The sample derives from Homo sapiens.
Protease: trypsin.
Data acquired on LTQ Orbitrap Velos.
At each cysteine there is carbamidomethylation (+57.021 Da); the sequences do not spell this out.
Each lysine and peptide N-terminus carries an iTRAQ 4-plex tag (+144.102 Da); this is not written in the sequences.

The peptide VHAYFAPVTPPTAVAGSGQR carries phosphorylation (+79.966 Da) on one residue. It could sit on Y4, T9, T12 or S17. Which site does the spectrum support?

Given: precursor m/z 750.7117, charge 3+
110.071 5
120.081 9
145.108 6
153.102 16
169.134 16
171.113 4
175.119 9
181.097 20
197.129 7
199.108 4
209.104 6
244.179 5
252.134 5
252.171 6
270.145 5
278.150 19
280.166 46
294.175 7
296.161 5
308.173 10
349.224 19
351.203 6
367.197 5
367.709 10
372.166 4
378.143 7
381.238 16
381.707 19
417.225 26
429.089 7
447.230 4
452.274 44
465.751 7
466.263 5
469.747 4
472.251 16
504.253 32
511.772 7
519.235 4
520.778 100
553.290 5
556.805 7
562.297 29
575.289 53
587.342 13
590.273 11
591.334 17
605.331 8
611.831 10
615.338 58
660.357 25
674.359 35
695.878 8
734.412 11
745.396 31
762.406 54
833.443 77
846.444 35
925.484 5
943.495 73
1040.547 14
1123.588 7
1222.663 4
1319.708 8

Modification site T9, peptide VHAYFAPVT(ph)PPTAVAGSGQR. y11²⁺ at 520.778, y9 at 846.444 and y10 at 943.495 can be explained by T9 but not by T12. Evidence: b4 at 615.338, b5 at 762.406 and b6 at 833.443. Fits T9. Does not fit Y4. For y11²⁺ at 520.778, y6 at 575.289 and y10 at 943.495, T9 gives a match and placement on S17 gives none.

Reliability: 0.99
Annotation: y1 +R = 175.12, y4 +SGQ = 447.23, y5 +G = 504.25, y6 +A = 575.29, y7 +V = 674.36, y8 +A = 745.40, y9 +T = 846.44, y10 +P = 943.50, y10²⁺ = 472.25, y11 +P = 1040.55, y11²⁺ = 520.78, b1 +V = 244.18, b2 +H = 381.24, b3 +A = 452.27, b4 +Y = 615.34, b4²⁺ = 308.17, b5 +F = 762.41, b5²⁺ = 381.71, b6 +A = 833.44, b6²⁺ = 417.23, b7²⁺ +P = 465.75, y10-H2O = 925.48, y11-H2O²⁺ = 511.77, y12-H3PO4 = 1123.59, y12-H3PO4²⁺ = 562.30, y13-H3PO4 = 1222.66, y13-H3PO4²⁺ = 611.83, y14-H3PO4 = 1319.71, y14-H3PO4²⁺ = 660.36, y15-H3PO4²⁺ = 695.88, b9-H3PO4²⁺ = 556.81, b10-H3PO4²⁺ = 605.33, a4 = 587.34, a5 = 734.41, int(PV-CO) = 169.13, int(AV) = 171.11, int(PT-H2O) = 181.10, int(PV) = 197.13, int(PT) = 199.11, int(HA) = 209.10, int(PTA-H2O) = 252.13, int(PTA) = 270.15, int(PPT-H2O) = 278.15, int(PPT) = 296.16, int(PPTA) = 367.20, int(HAY) = 372.17, int(PVT(ph)) = 378.14, int(PPTAV) = 466.26, int(HAYF) = 519.24, imm H = 110.07, imm F = 120.08, cleaved tag = 145.11